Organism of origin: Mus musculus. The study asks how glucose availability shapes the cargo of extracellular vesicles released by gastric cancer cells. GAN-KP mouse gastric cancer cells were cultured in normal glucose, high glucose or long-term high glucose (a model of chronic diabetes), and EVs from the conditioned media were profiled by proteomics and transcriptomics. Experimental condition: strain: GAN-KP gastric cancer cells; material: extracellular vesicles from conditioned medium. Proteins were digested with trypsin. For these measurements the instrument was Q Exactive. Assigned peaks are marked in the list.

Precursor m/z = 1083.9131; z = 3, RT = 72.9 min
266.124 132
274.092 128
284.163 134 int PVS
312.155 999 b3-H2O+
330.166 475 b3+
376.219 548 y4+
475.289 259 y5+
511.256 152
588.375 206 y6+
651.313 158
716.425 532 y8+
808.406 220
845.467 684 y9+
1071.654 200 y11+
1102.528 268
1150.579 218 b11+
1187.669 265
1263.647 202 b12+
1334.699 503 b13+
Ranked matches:
- DTLLPVSHSEALALM[Oxidation]NQNLDLLEGAIVSAAK	90%
PTMs: oxidation on M15 | Precursor error: +6.5 ppm | Explained intensity: 79% | Bond coverage: 10 of 30 | Taxon: Mus musculus | Neutral mass: 3248.717 Da | Order not fixed by the main ion series: D1-L3, L4-A11, L14-D20, G24-A25, S28-K31